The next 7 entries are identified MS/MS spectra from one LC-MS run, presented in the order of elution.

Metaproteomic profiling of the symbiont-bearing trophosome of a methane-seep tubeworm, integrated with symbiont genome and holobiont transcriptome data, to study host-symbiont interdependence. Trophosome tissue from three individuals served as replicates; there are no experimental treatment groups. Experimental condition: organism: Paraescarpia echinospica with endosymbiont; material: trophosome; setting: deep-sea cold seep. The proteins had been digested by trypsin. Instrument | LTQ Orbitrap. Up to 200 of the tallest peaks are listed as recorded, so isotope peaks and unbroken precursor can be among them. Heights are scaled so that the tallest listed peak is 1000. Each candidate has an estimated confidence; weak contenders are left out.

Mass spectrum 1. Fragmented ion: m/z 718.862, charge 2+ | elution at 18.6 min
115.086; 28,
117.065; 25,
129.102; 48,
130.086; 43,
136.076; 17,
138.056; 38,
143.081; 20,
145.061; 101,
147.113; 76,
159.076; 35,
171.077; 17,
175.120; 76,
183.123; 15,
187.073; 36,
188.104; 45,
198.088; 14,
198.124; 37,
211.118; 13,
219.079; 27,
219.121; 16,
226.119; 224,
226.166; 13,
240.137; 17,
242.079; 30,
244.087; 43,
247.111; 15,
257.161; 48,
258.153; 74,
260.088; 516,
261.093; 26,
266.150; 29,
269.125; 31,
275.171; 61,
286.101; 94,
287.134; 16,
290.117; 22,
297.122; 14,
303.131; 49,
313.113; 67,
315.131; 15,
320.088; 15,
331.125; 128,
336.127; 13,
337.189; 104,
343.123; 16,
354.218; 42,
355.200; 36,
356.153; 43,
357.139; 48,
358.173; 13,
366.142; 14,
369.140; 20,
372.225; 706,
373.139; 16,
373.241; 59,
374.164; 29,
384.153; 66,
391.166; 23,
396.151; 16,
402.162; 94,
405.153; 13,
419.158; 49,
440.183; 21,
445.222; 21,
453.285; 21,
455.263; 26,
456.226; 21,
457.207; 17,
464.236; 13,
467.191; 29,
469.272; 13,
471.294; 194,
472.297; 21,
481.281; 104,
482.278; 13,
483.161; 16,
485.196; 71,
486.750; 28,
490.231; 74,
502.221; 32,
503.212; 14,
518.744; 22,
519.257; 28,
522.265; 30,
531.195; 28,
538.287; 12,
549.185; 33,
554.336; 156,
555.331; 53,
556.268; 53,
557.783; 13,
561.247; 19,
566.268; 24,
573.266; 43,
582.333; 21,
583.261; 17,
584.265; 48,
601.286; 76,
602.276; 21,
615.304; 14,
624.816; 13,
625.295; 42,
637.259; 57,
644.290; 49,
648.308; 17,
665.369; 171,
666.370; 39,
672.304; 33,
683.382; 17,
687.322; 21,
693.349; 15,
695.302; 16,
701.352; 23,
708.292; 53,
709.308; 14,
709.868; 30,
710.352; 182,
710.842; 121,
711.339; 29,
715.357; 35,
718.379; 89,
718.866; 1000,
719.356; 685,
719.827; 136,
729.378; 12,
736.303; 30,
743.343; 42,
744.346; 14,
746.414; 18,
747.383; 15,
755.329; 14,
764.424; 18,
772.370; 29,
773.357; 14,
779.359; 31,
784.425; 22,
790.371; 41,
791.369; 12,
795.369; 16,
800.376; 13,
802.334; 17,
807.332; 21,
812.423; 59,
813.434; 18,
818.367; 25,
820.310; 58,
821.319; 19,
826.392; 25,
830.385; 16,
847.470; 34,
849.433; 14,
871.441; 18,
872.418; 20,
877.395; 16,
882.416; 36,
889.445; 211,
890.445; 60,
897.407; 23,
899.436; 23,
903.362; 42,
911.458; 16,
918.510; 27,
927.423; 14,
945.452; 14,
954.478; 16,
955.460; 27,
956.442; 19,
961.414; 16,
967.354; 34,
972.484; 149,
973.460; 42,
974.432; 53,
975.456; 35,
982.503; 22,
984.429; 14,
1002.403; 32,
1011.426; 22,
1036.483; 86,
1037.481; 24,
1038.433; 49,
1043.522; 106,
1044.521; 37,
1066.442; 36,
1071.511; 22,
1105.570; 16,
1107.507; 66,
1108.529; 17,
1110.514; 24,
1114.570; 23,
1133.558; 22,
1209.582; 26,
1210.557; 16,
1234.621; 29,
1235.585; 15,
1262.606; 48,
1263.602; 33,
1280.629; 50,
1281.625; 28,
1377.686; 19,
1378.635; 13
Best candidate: RAVVEQEYSAER [fairly high]
Molecular formula: C60H97N19O22 | Bond coverage: 9 of 11 | Residues the ladder does not order: Y8-A10
Peak labels: {"136.076": "immonium Y", "175.120": "y1", "211.118": "b2-NH3", "287.134": "y2-NH3", "358.173": "y3-NH3", "555.331": "b5", "625.295": "y5", "665.369": "b6-H2O", "666.370": "b6-H2O iso1", "683.382": "b6", "709.868": "parent-H2O²⁺", "710.352": "parent-NH3²⁺", "718.866": "parent²⁺", "812.423": "b7", "813.434": "b7 iso1", "1011.426": "y8", "1105.570": "a10", "1110.514": "y9", "1133.558": "b10", "1209.582": "y10", "1262.606": "b11", "1263.602": "b11 iso1", "1280.629": "y11", "1281.625": "y11 iso1"}

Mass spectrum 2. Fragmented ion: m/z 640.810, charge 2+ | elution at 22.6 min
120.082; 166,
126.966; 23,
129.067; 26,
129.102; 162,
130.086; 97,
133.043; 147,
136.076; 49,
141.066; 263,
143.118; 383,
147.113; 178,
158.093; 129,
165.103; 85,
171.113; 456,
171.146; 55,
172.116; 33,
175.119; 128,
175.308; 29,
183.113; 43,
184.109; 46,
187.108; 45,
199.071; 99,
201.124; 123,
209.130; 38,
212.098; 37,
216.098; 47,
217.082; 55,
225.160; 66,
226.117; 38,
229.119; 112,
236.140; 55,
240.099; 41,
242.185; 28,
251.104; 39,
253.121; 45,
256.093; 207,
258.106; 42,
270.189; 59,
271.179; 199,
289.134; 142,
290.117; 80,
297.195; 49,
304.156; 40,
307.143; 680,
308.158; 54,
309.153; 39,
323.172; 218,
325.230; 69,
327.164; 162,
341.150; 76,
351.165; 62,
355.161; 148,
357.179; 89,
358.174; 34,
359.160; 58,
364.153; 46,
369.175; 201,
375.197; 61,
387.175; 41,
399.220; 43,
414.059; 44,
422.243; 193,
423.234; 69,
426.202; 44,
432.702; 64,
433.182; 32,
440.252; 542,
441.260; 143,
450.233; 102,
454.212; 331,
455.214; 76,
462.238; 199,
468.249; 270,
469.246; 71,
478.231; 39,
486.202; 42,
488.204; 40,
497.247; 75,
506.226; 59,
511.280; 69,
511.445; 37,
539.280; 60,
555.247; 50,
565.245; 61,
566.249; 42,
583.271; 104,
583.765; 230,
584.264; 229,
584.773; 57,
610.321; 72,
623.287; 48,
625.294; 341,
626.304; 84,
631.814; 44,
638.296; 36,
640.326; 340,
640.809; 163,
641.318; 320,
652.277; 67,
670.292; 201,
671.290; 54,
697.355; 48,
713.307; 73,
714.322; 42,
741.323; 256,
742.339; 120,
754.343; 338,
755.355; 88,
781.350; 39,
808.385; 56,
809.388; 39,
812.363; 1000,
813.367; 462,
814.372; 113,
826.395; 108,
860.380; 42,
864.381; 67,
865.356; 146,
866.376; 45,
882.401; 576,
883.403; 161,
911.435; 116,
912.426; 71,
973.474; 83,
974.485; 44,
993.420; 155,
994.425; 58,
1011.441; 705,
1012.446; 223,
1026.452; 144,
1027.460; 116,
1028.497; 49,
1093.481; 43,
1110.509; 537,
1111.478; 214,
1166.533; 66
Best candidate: AVVEQEYSAER [high]
Molecular formula: C54H85N15O21 | Bond coverage: 9 of 10 | Residues the ladder does not order: A1-V2
Peak labels: {"136.076": "immonium Y", "143.118": "a2", "158.093": "y1-NH3", "171.113": "b2", "172.116": "b2 iso1", "175.119": "y1", "242.185": "a3", "304.156": "y2", "357.179": "int(VEQ)", "358.174": "y3-NH3", "375.197": "y3", "399.220": "b4", "432.702": "y7-H2O²⁺", "433.182": "y7-NH3²⁺", "462.238": "y4", "506.226": "y8²⁺", "625.294": "y5", "631.814": "parent-H2O²⁺", "640.809": "parent²⁺", "754.343": "y6", "864.381": "y7-H2O", "865.356": "y7-NH3", "882.401": "y7", "883.403": "y7 iso1", "993.420": "y8-H2O", "994.425": "y8-H2O iso1", "1011.441": "y8", "1012.446": "y8 iso1", "1093.481": "y9-NH3", "1110.509": "y9"}

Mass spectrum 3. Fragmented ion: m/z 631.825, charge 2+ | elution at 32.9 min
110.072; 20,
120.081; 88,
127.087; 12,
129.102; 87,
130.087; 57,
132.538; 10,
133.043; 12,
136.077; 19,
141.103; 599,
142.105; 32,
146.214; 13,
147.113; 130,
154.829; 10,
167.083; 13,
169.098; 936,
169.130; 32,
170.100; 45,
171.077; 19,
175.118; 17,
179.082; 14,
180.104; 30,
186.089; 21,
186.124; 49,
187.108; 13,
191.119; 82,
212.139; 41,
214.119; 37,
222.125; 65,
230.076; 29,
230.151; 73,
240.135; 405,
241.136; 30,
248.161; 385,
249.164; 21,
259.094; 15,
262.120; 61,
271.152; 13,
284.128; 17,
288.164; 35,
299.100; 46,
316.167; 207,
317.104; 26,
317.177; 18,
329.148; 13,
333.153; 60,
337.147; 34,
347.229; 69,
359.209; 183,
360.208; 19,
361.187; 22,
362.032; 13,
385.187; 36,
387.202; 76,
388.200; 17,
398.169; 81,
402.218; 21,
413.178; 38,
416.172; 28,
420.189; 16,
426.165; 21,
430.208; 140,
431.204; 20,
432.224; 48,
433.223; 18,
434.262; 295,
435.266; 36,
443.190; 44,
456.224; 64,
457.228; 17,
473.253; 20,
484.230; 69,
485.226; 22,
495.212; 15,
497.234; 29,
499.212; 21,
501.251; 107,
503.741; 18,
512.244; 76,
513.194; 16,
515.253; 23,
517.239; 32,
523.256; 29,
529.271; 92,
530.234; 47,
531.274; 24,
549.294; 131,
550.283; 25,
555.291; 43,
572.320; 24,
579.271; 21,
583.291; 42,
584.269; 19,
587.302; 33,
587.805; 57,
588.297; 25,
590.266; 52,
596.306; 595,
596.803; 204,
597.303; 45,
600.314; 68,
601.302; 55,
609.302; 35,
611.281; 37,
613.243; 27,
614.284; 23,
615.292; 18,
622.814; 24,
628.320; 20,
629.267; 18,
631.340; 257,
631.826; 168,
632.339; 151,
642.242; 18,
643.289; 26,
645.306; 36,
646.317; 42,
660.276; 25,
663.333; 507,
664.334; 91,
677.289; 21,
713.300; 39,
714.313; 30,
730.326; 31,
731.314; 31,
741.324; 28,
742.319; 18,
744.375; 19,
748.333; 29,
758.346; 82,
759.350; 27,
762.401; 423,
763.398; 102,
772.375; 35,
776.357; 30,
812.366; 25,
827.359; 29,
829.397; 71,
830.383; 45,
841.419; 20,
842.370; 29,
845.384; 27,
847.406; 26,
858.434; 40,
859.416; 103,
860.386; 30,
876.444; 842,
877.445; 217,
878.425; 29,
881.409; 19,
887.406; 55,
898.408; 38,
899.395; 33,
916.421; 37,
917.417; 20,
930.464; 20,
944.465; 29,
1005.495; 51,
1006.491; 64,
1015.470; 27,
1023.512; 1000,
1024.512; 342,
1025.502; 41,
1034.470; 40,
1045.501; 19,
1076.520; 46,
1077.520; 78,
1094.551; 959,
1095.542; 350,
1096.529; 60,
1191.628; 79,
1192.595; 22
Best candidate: APAFNVNDSVTK [high]
Molecular formula: C55H87N15O19 | Bond coverage: 11 of 11 | Residues the ladder does not order: none
Peak labels: {"120.081": "immonium F", "129.102": "y1-H2O", "130.087": "y1-NH3", "141.103": "a2", "142.105": "a2 iso1", "147.113": "y1", "169.098": "b2", "170.100": "b2 iso1", "186.124": "int(NV-CO)", "187.108": "int(SV)", "212.139": "a3", "214.119": "int(NV)", "222.125": "b3-H2O", "230.076": "int(ND)", "230.151": "y2-H2O", "240.135": "b3", "241.136": "b3 iso1", "248.161": "y2", "249.164": "y2 iso1", "262.120": "int(FN)", "316.167": "int(PAF)", "329.148": "int(VND)", "347.229": "y3", "359.209": "a4", "360.208": "a4 iso1", "361.187": "int(FNV)", "387.202": "b4", "430.208": "y8-NH3²⁺", "432.224": "int(AFNV)", "433.223": "int(AFNV) iso1", "434.262": "y4", "435.266": "y4 iso1", "443.190": "int(NVND)", "473.253": "a5", "501.251": "b5", "503.741": "y9-NH3²⁺", "531.274": "y5-H2O", "549.294": "y5", "572.320": "a6", "583.291": "b6-NH3", "587.302": "y11-H2O²⁺", "596.306": "y11²⁺", "596.803": "y11²⁺ iso1", "597.303": "y11²⁺ iso2", "600.314": "b6", "622.814": "parent-H2O²⁺", "631.826": "parent²⁺", "663.333": "y6", "664.334": "y6 iso1", "762.401": "y7", "763.398": "y7 iso1", "812.366": "b8-NH3", "858.434": "y8-H2O", "859.416": "y8-NH3", "876.444": "y8", "877.445": "y8 iso1", "898.408": "b9-H2O", "899.395": "b9-NH3", "916.421": "b9", "917.417": "b9 iso1", "1005.495": "y9-H2O", "1006.491": "y9-NH3", "1023.512": "y9", "1024.512": "y9 iso1", "1077.520": "y10-NH3", "1094.551": "y10"}

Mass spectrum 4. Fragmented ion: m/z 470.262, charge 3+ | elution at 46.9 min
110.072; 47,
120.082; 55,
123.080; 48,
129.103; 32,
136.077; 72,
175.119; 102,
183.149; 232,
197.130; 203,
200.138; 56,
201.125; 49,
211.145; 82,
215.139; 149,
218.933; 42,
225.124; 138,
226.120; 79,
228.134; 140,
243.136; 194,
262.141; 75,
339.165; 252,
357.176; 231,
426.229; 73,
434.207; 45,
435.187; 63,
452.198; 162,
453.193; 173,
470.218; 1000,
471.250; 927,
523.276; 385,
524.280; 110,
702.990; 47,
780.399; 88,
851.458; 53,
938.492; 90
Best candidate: LPIFSASGLPHNR [high]
Molecular formula: C64H101N19O17 | Bond coverage: 7 of 12 | Residues the ladder does not order: L1-P2, I3-F4, S7-L9, H11-N12
Peak labels: {"110.072": "immonium H", "120.082": "immonium F", "175.119": "y1", "183.149": "a2", "211.145": "b2", "262.141": "y4²⁺", "426.229": "y3", "523.276": "y4", "524.280": "y4 iso1", "780.399": "y7", "851.458": "y8", "938.492": "y9"}

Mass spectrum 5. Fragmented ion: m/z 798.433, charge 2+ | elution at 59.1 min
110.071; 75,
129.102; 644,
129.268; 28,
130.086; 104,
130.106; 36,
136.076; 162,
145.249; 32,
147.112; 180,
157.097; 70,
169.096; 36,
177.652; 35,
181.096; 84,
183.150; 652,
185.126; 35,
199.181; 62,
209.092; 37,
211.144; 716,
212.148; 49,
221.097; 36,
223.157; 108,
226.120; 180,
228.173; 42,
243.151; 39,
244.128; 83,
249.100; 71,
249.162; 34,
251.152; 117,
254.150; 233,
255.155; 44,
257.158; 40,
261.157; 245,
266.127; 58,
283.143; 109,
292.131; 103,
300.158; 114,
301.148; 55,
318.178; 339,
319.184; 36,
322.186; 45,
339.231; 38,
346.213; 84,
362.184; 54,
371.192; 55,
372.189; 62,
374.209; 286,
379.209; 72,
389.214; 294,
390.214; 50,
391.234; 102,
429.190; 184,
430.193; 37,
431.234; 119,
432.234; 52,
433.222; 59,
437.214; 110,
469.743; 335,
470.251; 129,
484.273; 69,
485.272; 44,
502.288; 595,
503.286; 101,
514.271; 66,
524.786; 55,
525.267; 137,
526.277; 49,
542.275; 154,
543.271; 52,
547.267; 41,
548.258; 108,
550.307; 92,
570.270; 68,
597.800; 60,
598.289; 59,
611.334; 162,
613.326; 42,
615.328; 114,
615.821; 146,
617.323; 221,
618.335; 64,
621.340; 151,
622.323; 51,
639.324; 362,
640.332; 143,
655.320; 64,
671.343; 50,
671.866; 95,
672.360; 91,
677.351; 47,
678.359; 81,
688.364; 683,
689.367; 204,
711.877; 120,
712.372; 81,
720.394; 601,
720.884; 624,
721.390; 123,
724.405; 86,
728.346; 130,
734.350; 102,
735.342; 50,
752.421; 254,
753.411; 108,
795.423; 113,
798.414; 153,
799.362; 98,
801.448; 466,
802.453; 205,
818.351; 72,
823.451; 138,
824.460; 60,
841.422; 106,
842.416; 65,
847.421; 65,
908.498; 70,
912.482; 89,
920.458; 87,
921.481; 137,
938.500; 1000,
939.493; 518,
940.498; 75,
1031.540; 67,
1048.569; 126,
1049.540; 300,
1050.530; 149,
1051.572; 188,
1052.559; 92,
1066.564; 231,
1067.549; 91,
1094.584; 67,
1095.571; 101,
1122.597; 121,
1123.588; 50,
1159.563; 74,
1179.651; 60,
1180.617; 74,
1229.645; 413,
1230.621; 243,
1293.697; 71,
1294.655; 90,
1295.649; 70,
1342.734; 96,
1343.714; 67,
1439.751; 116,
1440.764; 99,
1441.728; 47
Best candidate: GVPLYQHIADLAGNK [high]
Molecular formula: C72H114N20O21 | Bond coverage: 13 of 14 | Residues the ladder does not order: G1-V2
Peak labels: {"110.071": "immonium H", "129.102": "a2", "130.086": "y1-NH3", "130.106": "a2 iso1", "136.076": "immonium Y", "147.112": "y1", "157.097": "b2", "183.150": "int(PL-CO)", "211.144": "int(PL)", "212.148": "int(PL) iso1", "223.157": "int(HI-CO)", "244.128": "y2-NH3", "251.152": "int(HI)", "254.150": "b3", "255.155": "b3 iso1", "261.157": "y2", "266.127": "int(QH)", "292.131": "int(YQ)", "300.158": "int(IAD)", "301.148": "y3-NH3", "318.178": "y3", "319.184": "y3 iso1", "322.186": "int(HIA)", "371.192": "int(ADLA)", "372.189": "y4-NH3", "374.209": "int(PLY)", "379.209": "int(QHI)", "389.214": "y4", "390.214": "y4 iso1", "429.190": "int(YQH)", "430.193": "int(YQH) iso1", "437.214": "int(HIAD)", "524.786": "y10-H2O²⁺", "525.267": "y10-NH3²⁺", "542.275": "int(LYQH)", "615.328": "y11²⁺", "617.323": "y6", "639.324": "int(PLYQH)", "640.332": "int(PLYQH) iso1", "671.343": "y7-NH3", "671.866": "y12²⁺", "688.364": "y7", "689.367": "y7 iso1", "711.877": "y13-NH3²⁺", "712.372": "y13-NH3²⁺ iso1", "720.394": "y13²⁺", "795.423": "b7", "801.448": "y8", "802.453": "y8 iso1", "908.498": "b8", "921.481": "y9-NH3", "938.500": "y9", "1048.569": "y10-H2O", "1049.540": "y10-NH3", "1066.564": "y10", "1094.584": "b10", "1229.645": "y11", "1342.734": "y12", "1439.751": "y13", "1440.764": "y13 iso1"}

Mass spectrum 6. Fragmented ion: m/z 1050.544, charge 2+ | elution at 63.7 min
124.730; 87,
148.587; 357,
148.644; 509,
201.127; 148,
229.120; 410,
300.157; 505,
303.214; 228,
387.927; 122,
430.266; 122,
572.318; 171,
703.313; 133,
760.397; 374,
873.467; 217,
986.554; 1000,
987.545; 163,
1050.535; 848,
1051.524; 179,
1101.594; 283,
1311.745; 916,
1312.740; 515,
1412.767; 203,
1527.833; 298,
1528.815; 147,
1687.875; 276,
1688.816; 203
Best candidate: VEALC[Carbamidomethyl]DTPIDIISTGPDRK [high]
Molecular formula: C89H150N24O32S | Bond coverage: 11 of 18 | Residues the ladder does not order: V1-E2, L4-C5, P8-I9, S13-T14, G15-D17, R18-K19
Peak labels: {"201.127": "a2", "229.120": "b2", "300.157": "b3", "303.214": "y2", "572.318": "y5", "760.397": "y7", "873.467": "y8", "986.554": "y9", "1050.535": "parent²⁺", "1101.594": "y10", "1311.745": "y12", "1312.740": "y12 iso1", "1412.767": "y13", "1527.833": "y14"}

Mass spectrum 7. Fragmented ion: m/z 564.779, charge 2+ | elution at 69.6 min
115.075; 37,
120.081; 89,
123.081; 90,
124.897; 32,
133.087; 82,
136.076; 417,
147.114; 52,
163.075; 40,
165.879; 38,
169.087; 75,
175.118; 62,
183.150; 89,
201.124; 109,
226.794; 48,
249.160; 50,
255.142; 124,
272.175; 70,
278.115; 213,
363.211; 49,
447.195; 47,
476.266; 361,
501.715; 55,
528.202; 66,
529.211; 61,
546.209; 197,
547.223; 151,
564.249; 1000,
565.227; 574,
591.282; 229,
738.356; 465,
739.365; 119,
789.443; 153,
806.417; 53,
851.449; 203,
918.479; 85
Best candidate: GGYLFDGFPR [high]
Molecular formula: C54H73N13O14 | Bond coverage: 6 of 9 | Residues the ladder does not order: G1-Y3, G7-F8
Peak labels: {"120.081": "immonium F", "136.076": "immonium Y", "175.118": "y1", "255.142": "y2-NH3", "272.175": "y2", "278.115": "b3", "476.266": "y4", "591.282": "y5", "738.356": "y6", "739.365": "y6 iso1", "851.449": "y7"}